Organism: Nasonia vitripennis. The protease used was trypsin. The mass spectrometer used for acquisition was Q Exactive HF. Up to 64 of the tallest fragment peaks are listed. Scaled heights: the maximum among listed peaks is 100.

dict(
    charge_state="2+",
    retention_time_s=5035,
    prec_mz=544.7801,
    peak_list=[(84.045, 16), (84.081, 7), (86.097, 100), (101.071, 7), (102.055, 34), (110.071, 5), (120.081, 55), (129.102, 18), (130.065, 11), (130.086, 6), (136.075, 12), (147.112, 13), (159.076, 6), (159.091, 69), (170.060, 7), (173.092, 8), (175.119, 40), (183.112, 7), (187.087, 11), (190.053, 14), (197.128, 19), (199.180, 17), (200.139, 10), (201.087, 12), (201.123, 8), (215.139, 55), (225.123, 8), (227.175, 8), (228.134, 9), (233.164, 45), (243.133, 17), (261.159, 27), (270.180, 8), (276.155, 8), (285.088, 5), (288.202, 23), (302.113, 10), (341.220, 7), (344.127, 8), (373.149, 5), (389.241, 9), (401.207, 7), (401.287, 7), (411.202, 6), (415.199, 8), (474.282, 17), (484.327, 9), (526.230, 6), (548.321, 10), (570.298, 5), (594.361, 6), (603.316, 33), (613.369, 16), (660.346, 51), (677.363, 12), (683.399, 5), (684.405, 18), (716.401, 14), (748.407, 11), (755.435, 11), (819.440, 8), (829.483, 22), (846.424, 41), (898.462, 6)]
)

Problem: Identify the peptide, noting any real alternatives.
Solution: ELWDAWLR (confidence 99%)

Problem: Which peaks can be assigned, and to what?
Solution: 84.045: immonium E-H2O, 86.097: immonium L/I, 102.055: a1, 159.091: immonium W, 175.119: y1, 215.139: a2, 225.123: b2-H2O, 243.133: b2, 288.202: y2, 302.113: int WD, 373.149: int WDA, 411.202: b3-H2O, 415.199: y6-NH3++, 474.282: y3, 526.230: b4-H2O, 660.346: y5, 846.424: y6
Apparently also in the isolation window: QVLLSAAEAAEM[Oxidation]ILR, 3+, precursor 544.30. Ions: 228.134: b2, 341.220: b3, 401.287: y3, 548.321: y4, 677.363: y5, 819.440: y7